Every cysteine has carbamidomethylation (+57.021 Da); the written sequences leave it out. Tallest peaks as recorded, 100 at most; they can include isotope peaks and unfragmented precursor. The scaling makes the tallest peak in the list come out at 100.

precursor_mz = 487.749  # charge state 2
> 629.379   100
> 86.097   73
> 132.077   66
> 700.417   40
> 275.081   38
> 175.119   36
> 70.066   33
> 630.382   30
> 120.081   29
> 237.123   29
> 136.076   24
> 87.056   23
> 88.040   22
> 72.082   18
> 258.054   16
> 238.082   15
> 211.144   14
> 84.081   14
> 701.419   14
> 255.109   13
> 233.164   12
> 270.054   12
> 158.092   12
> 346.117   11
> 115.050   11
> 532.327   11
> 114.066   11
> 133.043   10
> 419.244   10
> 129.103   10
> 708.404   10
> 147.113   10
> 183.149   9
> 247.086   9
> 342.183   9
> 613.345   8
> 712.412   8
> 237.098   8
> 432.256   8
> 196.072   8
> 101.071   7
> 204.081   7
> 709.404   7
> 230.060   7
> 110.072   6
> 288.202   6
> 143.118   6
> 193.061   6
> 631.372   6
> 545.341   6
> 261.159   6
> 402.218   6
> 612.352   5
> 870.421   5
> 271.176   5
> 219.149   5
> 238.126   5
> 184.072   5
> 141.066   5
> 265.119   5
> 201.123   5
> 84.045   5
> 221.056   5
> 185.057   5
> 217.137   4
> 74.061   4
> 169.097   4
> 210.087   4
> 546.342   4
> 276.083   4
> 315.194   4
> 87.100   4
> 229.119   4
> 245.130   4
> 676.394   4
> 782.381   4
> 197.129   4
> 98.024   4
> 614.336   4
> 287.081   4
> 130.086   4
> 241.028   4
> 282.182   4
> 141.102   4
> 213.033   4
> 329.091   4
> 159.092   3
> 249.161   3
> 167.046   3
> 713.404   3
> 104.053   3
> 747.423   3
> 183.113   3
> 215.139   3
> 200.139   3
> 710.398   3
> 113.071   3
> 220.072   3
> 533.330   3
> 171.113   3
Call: NCAPLMLR (prob. 0.99)
Formula: C40H71N13O11S2 | Calculated mass: 973.4837 Da | Intensity explained: 51% | Cleavages seen: 6 of 7
Matched peaks: 175.119 y1, 288.202 y2, 419.244 y3, 532.327 y4, 629.379 y5, 315.194 y5^2+, 700.417 y6, 275.081 b2, 346.117 b3, 158.092 y1-NH3, 271.176 y2-NH3, 402.218 y3-NH3, 612.352 y5-NH3, 258.054 b2-NH3, 329.091 b3-NH3, 87.056 a1, 247.086 a2, 141.102 AP-CO internal, 169.097 AP internal, 183.149 PL-CO internal, 211.144 PL internal, 217.137 LM-CO internal, 245.130 LM internal, 282.182 APL internal, 342.183 PLM internal, 70.066 imm. P, 86.097 imm. L/I, 104.053 imm. M, 133.043 imm. C(cam), 87.100 imm. L/I isotope, 276.083 b2 isotope, 533.330 y4 isotope, 630.382 y5 isotope, 701.419 y6 isotope

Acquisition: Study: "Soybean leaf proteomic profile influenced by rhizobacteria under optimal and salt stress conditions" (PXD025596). Organism: Glycine max. The sample: material: leaf; setting: growth chamber, vermiculite; time: 28 days after planting. Digestion: trypsin. Mass spectrometer: Q Exactive HF.